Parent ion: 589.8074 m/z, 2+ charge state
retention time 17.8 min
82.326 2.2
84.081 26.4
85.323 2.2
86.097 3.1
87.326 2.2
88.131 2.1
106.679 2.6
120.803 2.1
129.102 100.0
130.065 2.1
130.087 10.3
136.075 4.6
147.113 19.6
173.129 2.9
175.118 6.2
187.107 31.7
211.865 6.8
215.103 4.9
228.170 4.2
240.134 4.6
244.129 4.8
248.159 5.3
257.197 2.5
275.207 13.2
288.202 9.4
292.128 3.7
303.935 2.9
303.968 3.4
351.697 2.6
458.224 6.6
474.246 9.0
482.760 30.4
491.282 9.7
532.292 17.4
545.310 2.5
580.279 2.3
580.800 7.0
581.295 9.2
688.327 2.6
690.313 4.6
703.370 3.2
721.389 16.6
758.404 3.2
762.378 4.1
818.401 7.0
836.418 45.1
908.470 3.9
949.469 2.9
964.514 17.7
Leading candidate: DVKDMVSEKK - 99%
Modified residues: none
Chemical formula: C49H87N13O18S
Mass error: -0.9 ppm
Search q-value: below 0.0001
Precursor neutral mass: 1177.600 Da
Residues the ladder does not order: M5-V6, S7-E8
Assigned peaks: 129.102 (y1-18) | 836.418 (y7) | 187.107 (a2) | 482.760 (y8^2) | 84.081 (imm(K-17)) | 147.113 (y1) | 964.514 (y8) | 532.292 (y9^2) | 721.389 (y6) | 275.207 (y2) | 130.087 (y1-17) | 491.282 (y4) | 581.295 (precursor-17^2) | 474.246 (y8-17^2) | 818.401 (y7-18) | 580.800 (precursor-18^2) | 458.224 (b4) | 215.103 (b2) | 244.129 (internal KD) | 228.170 (internal VK) | 688.327 (b6) | 257.197 (y2-18)

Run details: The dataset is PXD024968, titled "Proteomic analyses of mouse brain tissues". Source organism: Mus musculus. Digestion protease: trypsin. Mass spectrometer Q Exactive HF, fragmentation HCD.